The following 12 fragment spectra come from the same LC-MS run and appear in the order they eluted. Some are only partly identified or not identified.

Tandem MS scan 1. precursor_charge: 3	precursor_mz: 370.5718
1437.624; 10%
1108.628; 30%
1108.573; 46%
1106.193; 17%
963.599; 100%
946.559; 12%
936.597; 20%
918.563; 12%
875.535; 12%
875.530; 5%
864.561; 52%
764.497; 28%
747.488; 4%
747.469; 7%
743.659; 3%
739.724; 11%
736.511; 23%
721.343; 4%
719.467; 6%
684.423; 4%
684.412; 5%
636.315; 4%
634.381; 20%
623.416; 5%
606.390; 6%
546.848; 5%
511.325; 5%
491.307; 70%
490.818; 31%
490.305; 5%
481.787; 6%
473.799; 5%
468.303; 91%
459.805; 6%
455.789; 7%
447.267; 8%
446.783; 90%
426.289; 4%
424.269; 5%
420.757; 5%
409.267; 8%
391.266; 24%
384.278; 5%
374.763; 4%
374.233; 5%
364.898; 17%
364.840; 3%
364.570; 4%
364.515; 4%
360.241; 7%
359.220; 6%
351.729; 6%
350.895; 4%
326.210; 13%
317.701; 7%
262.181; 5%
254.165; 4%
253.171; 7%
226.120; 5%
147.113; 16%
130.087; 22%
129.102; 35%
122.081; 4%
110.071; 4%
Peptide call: LRRPQLQAK
Estimated confidence: 0.98
Lower-ranked matches: none in contention
Modified residues: none | Elemental formula: C48H88N18O12 | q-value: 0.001
Peaks accounted for:
y1-H2O+: 129.102
y1-NH3+: 130.087
y1+: 147.113
b2-NH3+: 253.171
b4++: 262.181
b5-NH3++: 317.701
b5++: 326.210
p-H2O+++: 364.570
p-NH3+++: 364.898
b6-NH3++: 374.233
b3-NH3+: 409.267
y7++: 420.757
b3+: 426.289
b7++: 446.783
y8-NH3++: 490.305
b5-NH3+: 634.381
y6+: 684.412
b6-NH3+: 747.469
b6+: 764.497
b7-NH3+: 875.530
b8-NH3+: 946.559
b8+: 963.599

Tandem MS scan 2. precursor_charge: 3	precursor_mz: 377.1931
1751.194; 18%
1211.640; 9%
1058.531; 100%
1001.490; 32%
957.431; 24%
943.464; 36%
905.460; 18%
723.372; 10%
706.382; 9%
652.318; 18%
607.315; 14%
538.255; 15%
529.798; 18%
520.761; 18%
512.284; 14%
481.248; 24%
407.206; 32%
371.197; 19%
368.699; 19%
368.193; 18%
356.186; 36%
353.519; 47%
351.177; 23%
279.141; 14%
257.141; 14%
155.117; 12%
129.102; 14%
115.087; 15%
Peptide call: no confident match

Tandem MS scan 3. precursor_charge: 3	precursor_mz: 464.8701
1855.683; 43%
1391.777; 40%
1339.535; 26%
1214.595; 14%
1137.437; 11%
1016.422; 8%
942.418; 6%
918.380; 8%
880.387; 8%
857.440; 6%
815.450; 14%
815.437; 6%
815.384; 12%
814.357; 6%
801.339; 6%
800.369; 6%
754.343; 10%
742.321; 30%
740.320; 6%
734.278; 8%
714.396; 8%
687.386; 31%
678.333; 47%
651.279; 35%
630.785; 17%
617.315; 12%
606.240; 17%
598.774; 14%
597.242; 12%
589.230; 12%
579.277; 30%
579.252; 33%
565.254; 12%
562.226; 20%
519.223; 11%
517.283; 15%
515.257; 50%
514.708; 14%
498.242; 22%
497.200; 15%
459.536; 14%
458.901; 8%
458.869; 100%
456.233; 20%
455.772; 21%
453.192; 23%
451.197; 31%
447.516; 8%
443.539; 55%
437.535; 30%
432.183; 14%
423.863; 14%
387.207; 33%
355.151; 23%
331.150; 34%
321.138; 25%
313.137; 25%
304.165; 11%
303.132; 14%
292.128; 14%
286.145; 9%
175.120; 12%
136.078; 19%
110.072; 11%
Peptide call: no peptide assigned

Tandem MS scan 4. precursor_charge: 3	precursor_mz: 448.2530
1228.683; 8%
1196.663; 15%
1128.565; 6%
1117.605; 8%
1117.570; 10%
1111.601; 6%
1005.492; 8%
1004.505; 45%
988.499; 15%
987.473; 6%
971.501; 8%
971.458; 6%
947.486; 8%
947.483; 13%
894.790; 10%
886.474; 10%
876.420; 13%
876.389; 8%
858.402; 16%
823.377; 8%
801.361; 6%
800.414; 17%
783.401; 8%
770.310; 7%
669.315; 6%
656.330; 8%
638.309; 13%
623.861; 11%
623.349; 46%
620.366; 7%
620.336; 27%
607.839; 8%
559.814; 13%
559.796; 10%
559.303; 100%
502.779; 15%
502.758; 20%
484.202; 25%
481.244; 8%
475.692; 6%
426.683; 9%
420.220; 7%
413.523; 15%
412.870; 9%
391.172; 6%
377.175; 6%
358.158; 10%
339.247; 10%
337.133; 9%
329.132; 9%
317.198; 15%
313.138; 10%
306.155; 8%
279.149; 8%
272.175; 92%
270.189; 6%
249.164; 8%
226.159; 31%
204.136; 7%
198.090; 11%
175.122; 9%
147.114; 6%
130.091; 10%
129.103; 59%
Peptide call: PKIGFYRNYGK
Estimated confidence: 0.99
Lower-ranked matches: none in contention
Modified residues: none | Elemental formula: C64H95N17O15 | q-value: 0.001
Peaks accounted for:
y1-H2O+: 129.103
y1+: 147.114
y2+: 204.136
b2+: 226.159
b5++: 272.175
b3+: 339.247
y4+: 481.244
y8++: 502.758
y9++: 559.303
y10++: 623.349
y6+: 800.414
y7+: 947.483
y8-NH3+: 987.473
y8+: 1004.505
y9+: 1117.605

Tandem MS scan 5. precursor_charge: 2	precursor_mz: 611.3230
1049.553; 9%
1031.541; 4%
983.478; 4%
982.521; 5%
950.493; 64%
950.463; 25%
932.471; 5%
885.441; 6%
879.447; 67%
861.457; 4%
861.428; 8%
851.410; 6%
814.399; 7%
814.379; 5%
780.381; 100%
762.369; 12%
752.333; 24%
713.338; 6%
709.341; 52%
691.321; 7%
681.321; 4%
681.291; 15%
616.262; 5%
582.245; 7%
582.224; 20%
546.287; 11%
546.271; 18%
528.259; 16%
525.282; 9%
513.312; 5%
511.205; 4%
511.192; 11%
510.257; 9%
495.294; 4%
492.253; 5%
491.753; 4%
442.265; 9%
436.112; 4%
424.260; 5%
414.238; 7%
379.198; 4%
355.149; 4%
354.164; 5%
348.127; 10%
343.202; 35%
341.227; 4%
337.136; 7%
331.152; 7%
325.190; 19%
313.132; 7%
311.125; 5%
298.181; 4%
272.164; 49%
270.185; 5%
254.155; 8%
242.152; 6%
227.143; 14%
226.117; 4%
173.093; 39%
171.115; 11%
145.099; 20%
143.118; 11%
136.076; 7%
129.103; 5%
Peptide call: not identified

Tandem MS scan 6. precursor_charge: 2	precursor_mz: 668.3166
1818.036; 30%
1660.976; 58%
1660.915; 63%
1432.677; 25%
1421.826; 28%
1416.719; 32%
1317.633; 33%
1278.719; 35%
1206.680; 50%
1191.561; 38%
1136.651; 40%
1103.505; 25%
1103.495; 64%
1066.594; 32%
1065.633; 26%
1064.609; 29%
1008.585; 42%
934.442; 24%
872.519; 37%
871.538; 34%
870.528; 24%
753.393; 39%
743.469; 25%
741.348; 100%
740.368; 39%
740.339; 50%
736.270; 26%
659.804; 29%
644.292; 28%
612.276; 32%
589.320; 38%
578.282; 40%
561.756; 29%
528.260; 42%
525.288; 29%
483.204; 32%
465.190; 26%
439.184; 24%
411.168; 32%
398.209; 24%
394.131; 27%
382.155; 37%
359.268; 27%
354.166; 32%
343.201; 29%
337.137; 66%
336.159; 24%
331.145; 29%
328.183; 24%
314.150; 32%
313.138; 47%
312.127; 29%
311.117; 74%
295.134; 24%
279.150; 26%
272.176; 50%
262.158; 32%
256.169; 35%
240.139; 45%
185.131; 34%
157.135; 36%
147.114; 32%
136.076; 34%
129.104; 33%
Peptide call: no peptide assigned

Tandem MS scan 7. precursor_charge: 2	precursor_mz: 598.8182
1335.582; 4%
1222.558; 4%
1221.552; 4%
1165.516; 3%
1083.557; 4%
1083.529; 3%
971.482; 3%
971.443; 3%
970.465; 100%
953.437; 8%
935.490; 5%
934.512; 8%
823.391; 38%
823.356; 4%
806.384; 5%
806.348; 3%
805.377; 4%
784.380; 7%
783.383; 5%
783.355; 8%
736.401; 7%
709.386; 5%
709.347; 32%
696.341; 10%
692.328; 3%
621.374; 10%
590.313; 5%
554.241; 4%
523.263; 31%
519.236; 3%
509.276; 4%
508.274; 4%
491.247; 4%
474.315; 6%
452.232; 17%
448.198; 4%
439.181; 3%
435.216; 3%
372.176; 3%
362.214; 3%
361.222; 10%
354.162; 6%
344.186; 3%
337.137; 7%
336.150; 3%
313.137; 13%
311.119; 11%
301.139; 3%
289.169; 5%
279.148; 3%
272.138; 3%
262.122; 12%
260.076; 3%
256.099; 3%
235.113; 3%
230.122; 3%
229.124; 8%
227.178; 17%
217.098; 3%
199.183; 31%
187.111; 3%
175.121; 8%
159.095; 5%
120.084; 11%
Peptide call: LIFNWAYNR
Estimated confidence: 0.99
Lower-ranked matches: none in contention
Modified residues: none | Elemental formula: C58H81N15O13 | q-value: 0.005
Peaks accounted for:
immonium F: 120.084
immonium W: 159.095
y1+: 175.121
a2+: 199.183
b2+: 227.178
FN internal: 262.122
y2-NH3+: 272.138
y2+: 289.169
y3+: 452.232
FNWA internal: 519.236
y4+: 523.263
p-NH3++: 590.313
y5-NH3+: 692.328
y5+: 709.347
y6-NH3+: 806.348
y6+: 823.391
y7-NH3+: 953.437
y7+: 970.465
y8+: 1083.529

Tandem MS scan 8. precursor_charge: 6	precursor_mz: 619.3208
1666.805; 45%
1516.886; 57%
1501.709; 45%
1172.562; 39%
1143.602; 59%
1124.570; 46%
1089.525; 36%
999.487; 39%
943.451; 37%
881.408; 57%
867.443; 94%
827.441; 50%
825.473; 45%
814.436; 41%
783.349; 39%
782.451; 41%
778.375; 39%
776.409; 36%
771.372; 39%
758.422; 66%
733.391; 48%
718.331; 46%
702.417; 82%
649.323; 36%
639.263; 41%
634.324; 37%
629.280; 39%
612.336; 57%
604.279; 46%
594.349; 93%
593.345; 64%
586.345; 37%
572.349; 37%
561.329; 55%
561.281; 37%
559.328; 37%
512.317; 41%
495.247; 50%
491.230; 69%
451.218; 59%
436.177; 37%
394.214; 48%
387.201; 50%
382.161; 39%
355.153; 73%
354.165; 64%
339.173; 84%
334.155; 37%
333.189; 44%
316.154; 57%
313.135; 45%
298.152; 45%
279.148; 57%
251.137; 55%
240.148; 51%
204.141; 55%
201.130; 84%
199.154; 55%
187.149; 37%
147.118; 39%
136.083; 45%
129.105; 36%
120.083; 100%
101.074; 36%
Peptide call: unidentified

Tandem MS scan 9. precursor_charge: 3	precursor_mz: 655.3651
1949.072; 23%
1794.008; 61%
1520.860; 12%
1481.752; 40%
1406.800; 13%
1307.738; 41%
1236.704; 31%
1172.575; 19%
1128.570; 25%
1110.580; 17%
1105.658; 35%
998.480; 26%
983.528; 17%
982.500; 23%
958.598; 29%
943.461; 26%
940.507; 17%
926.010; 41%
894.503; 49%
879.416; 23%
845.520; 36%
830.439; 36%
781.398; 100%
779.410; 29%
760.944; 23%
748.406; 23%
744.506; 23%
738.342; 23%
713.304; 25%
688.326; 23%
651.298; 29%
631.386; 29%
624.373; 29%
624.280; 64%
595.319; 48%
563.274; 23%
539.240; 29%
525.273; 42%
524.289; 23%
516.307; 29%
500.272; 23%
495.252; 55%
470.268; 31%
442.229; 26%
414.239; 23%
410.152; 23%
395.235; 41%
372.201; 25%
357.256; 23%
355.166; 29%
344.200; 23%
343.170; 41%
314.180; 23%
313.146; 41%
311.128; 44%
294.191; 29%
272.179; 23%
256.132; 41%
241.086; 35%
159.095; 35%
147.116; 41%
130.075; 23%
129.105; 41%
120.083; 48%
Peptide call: LGSWNVAMFLTLEQVKK
Estimated confidence: 0.99
Lower-ranked matches: none in contention
Modified residues: none | Elemental formula: C91H146N22O24S | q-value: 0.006
Peaks accounted for:
immonium F: 120.083
y3-NH3+: 357.256
y5+: 631.386
y7+: 845.520
y16++: 926.010
y8+: 958.598
y9+: 1105.658
y10+: 1236.704
y11+: 1307.738
y12+: 1406.800
y13+: 1520.860

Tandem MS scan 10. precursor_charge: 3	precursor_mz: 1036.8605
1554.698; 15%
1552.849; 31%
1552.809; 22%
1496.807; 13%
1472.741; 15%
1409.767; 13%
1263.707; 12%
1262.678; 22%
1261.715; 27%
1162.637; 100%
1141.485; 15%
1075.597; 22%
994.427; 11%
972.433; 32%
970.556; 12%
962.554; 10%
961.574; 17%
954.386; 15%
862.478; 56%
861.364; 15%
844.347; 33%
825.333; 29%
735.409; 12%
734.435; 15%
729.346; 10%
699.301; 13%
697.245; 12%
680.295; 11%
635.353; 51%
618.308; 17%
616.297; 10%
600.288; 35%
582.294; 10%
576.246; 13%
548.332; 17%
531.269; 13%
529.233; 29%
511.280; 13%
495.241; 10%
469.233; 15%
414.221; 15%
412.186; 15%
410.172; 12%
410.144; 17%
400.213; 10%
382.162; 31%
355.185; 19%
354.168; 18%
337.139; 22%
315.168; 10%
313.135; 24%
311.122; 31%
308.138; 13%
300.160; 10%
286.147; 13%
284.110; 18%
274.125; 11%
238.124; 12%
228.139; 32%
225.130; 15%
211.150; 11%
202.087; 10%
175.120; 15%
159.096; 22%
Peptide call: no reliable match

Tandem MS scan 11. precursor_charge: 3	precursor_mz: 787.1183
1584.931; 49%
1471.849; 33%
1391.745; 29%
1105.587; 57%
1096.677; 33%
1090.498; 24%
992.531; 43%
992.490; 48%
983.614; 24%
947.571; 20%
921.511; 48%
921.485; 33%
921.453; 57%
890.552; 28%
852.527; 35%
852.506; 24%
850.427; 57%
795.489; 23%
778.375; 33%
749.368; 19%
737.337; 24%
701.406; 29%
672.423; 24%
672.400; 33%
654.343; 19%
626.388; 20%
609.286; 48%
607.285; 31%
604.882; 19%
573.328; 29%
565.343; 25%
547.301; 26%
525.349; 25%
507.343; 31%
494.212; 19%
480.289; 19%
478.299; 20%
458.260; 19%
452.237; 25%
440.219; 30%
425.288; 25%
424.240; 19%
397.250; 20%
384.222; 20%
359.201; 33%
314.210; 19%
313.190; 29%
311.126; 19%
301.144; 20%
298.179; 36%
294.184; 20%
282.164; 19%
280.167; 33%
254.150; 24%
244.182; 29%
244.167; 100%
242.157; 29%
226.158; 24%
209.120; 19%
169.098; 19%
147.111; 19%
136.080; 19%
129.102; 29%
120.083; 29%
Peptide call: FKPTVVPTLLSALAALQYSDPK
Estimated confidence: 0.99
Lower-ranked matches: none in contention
Modified residues: none | Elemental formula: C111H179N25O31 | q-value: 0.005
Peaks accounted for:
immonium F: 120.083
y1-H2O+: 129.102
y1+: 147.111
y2+: 244.167
AALQ internal: 384.222
y8-H2O++: 452.237
b5+: 573.328
y5+: 609.286
b6+: 672.400
y6+: 737.337
y7+: 850.427
b8-H2O+: 852.506
y8+: 921.453
y9+: 992.490
b10+: 1096.677
y10+: 1105.587

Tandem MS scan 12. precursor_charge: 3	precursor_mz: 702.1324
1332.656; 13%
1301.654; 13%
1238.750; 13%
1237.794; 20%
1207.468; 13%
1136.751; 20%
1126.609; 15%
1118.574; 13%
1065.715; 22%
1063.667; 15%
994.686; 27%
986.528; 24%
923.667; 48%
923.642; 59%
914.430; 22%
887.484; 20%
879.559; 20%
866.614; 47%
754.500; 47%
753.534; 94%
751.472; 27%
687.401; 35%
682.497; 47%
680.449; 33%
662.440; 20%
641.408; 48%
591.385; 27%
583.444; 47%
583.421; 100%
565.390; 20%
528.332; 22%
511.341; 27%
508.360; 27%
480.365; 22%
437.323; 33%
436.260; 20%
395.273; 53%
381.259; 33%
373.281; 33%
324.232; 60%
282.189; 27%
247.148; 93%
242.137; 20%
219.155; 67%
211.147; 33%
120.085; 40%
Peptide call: VFIPLAILTAAAGIAVPLILK
Estimated confidence: 0.99
Lower-ranked matches: none in contention
Modified residues: none | Elemental formula: C104H178N22O23 | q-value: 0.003
Peaks accounted for:
IP internal: 211.147
a2+: 219.155
b2+: 247.148
IPL internal: 324.232
y3+: 373.281
y5+: 583.421
b6+: 641.408
y6+: 682.497
y7+: 753.534
b7+: 754.500
y8+: 866.614
y9+: 923.642
y10+: 994.686
y11+: 1065.715
y12+: 1136.751
y13+: 1237.794
b13+: 1238.750

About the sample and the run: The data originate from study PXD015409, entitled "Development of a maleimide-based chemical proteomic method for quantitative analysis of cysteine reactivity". Biological source: Chlamydomonas reinhardtii. The study develops a chemical proteomic method that uses the thiol-specific probe N-propargylmaleimide to label reactive cysteines and quantify site-specific cysteine reactivity. The material is wild-type Chlamydomonas reinhardtii cells grown to mid-log phase. Cells lysed and labelled with N-propargylmaleimide, click-conjugated to DADPS biotin-azide, streptavidin enriched, on-resin trypsin digestion, acid-cleaved elution, SPE desalted; nanoACQUITY UPLC with TripleTOF 5600 analysis. Sample conditions: strain: CC-2895 6145c mt-; genotype: wild type; material: cells; medium: Tris-acetate-phosphate (TAP); time: mid-log phase; treatment: N-propargylmaleimide labelling. Enzyme: trypsin. The instrument in this experiment was TripleTOF 5600.